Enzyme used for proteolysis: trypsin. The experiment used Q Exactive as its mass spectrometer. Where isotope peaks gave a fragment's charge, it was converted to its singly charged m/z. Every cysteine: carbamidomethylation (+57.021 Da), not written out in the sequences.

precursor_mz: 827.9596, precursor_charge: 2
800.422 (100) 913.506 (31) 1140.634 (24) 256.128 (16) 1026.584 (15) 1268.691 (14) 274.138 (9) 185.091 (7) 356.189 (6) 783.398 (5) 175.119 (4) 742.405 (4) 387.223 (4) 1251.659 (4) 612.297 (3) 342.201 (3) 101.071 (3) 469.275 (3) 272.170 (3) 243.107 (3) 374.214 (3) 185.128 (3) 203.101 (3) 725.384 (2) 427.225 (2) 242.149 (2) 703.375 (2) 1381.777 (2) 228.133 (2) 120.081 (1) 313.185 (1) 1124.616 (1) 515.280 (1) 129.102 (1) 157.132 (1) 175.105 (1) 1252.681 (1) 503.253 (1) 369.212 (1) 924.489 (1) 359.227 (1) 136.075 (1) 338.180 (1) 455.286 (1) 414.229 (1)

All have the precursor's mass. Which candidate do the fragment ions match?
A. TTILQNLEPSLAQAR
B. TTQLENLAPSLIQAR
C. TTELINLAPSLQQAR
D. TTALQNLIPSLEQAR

TTALQNLIPSLEQAR (D).

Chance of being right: 0.99
Ion assignments: 101.071 imm Q | 157.132 int. AL-CO | 175.105 a2+ | 175.119 y1+ | 185.091 b2-H2O+ | 185.128 int. AL | 203.101 b2+ | 228.133 int. NL | 242.149 int. LQ | 243.107 int. QN | 256.128 b3-H2O+ | 274.138 b3+ | 313.185 int. ALQ | 356.189 int. LQN | 359.227 a4+ | 369.212 b4-H2O+ | 374.214 y3+ | 387.223 b4+ | 414.229 int. TALQ | 427.225 int. ALQN | 469.275 int. LQNL | 503.253 y4+ | 515.280 b5+ | 612.297 b6-NH3+ | 703.375 y6+ | 725.384 b7-NH3+ | 742.405 b7+ | 783.398 y7-NH3+ | 800.422 y7+ | 913.506 y8+ | 1026.584 y9+ | 1140.634 y10+ | 1251.659 y11-NH3+ | 1268.691 y11+ | 1381.777 y12+